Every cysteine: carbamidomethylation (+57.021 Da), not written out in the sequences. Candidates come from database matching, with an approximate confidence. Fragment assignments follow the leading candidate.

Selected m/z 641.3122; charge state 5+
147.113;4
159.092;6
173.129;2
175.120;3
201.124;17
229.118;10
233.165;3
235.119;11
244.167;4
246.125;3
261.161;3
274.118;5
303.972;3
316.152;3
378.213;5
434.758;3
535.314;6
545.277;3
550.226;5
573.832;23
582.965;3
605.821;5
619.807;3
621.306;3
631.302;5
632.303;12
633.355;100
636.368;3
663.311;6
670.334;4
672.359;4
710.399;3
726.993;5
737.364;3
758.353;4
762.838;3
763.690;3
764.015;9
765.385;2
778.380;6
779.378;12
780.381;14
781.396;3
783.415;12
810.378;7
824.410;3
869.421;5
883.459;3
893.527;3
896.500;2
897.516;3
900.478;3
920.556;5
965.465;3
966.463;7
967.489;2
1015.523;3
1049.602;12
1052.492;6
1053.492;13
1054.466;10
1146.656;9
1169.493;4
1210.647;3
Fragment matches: y1 at 175.120, y6 at 710.399, y11 at 1210.647, y11++ at 605.821, y15++ at 824.410, y16+++ at 582.965, y17+++ at 621.306, y20+++ at 726.993, b2 at 261.161, b6 at 670.334, b7 at 783.415, b8 at 896.500, b14++ at 778.380, a2 at 233.165
Candidate: LFGHSQLIQSDDDVGDHQPFANAHDVLAR (confidence 0.90)
PTMs: none
Elemental formula: C139H208N42O46
Monoisotopic mass: 3201.5228 Da
Mass error: +0.6 ppm
Share of listed intensity explained: 13%
Bond coverage: 11 of 28
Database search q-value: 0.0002
Species: Bos taurus

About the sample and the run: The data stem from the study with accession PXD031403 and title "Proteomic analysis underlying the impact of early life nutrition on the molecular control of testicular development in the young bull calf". Origin (species): Bos taurus. Cleavage enzyme: trypsin. Acquisition details: instrument Q Exactive, fragmentation HCD.